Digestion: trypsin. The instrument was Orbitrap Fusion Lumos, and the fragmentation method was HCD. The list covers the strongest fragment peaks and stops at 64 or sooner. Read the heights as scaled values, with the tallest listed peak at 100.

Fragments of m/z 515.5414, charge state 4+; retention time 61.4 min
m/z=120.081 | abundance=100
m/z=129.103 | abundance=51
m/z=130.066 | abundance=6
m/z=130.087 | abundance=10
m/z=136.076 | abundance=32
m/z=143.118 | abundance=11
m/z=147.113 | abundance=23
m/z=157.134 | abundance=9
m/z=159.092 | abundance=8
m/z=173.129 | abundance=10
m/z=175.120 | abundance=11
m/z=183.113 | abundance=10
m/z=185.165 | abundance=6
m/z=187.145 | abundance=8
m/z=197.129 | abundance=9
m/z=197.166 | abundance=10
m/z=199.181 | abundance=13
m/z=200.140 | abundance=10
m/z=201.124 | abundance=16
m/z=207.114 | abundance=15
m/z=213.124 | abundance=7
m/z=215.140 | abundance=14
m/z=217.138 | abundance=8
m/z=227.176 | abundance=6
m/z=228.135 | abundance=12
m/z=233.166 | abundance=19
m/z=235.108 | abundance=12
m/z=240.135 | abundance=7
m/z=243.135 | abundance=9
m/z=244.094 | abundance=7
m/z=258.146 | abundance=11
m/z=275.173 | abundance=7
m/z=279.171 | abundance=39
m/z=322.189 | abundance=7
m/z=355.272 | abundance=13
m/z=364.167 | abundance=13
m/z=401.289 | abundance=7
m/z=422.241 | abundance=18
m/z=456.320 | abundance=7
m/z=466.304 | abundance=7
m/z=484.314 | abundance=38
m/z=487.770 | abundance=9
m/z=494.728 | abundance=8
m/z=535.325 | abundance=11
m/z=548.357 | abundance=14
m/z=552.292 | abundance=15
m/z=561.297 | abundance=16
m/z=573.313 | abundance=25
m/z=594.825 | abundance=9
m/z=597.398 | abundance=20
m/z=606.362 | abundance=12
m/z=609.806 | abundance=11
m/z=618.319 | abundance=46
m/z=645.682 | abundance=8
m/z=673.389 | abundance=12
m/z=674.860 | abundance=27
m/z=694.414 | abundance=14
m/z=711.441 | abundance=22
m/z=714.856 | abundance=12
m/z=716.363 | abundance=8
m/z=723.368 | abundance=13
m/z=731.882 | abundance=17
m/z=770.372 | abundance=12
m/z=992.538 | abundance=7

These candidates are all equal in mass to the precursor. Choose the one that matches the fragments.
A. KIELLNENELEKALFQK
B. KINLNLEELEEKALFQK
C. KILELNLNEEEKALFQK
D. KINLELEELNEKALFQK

C, that is, KILELNLNEEEKALFQK. Matched b and y ion counts: 10 for A, 6 for B, 14 for C and 7 for D.

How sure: 0.99
Labelled peaks: imm(F) (120.081), y1-H2O (129.103), y10++ (618.319), b4 (484.314), y11++ (674.860), y1 (147.113), b6 (711.441), b5 (597.398), y3 (422.241), y12++ (731.882), y9++ (561.297), y9-H2O++ (552.292), b6-NH3 (694.414), internal LE-CO (215.140), y12-NH3++ (723.368), b3 (355.272), internal IL-CO (199.181), internal LN (228.135), y5 (606.362), y10-NH3++ (609.806), y2-NH3 (258.146), y4 (535.325), internal KA (200.140), y1-NH3 (130.087), internal LE (243.135), y8-H2O++ (487.770), b4-H2O (466.304), a4 (456.320), internal NE (244.094), y2 (275.173), y8 (992.538), internal IL (227.176)